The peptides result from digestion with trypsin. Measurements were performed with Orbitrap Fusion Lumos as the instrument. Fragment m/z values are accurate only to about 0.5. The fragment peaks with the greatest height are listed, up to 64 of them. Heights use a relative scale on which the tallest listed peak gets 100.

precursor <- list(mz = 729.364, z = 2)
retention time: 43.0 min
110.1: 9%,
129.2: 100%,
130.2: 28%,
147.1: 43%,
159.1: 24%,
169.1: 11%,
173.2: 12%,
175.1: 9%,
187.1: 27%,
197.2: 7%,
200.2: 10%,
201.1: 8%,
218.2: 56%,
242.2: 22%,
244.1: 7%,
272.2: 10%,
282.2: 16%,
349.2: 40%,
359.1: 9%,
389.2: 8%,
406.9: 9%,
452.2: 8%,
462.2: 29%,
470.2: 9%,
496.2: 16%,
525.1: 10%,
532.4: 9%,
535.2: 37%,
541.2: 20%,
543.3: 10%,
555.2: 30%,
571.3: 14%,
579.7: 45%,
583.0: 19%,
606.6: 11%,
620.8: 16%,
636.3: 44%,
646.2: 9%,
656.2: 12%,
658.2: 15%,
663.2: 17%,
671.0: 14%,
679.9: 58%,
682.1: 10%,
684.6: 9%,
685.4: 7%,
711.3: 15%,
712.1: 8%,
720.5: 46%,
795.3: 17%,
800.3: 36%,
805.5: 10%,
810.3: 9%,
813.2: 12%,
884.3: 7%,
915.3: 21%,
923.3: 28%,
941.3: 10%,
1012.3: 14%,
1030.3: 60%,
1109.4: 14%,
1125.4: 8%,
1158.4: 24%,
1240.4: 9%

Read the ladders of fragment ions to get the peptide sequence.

The precursor has m/z 729.364 and charge 2+, which gives a neutral mass of 1456.713 Da.

y ladder as read from the C-terminus, with water plus a proton (19.018) as the base:
y1 147.1: +128.1 = K/Q
y2 218.2: +71.1 = A
y3 349.2: +131.0 = M
y4 535.2: +186.0 = W
y5 663.2: +128.0 = K/Q
y6 800.3: +137.1 = H
y7 915.3: +115.0 = D
y8 1030.3: +115.0 = D
y9 1158.4: +128.1 = K/Q
From the last y ion up to MH+: 299.3 = a gap that could be L/I + W

b-ion series, N-terminus onward, starting at 1.007 (a proton):
b? 187.1: +186.1 = a gap that could be W, or A + D, or E + G, or S + V
b? 543.3: +356.2 = a gap, left open
b? 658.2: +114.9 = D
b? 795.3: +137.1 = H
b? 923.3: +128.0 = K/Q
b? 1109.4: +186.1 = W
b? 1240.4: +131.0 = M
Last b -> MH+ - H2O (whole peptide): 199.3 = a gap that could be A + K/Q

Between the cleavages of b 187.1 and y 1158.4, by the precursor mass: 113.2 = L/I

That gives <gap 186.1>L(K/Q)DDH(K/Q)WMA(K/Q); these steps do not settle the rest. Any L could be I.

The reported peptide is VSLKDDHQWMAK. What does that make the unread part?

186.1 = VS (calculated 186.100)
Total: 1456.713 Da calculated, 1456.713 Da from the precursor.

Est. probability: 99%
Fragment matches: immonium H = 110.1 | y1+ = 147.1 | b2-H2O+ = 169.1 | b2+ = 187.1 | y2-H2O+ = 200.2 | y2+ = 218.2 | a3+ = 272.2 | b3-H2O+ = 282.2 | y3+ = 349.2 | b8++ = 462.2 | y4+ = 535.2 | b5+ = 543.3 | b9++ = 555.2 | y9++ = 579.7 | b10++ = 620.8 | y10++ = 636.3 | y5-NH3+ = 646.2 | b11++ = 656.2 | b6+ = 658.2 | y5+ = 663.2 | y11++ = 679.9 | precursor-H2O++ = 720.5 | b7+ = 795.3 | y6+ = 800.3 | y7+ = 915.3 | b8+ = 923.3 | y8+ = 1030.3 | b9+ = 1109.4 | y9+ = 1158.4 | b10+ = 1240.4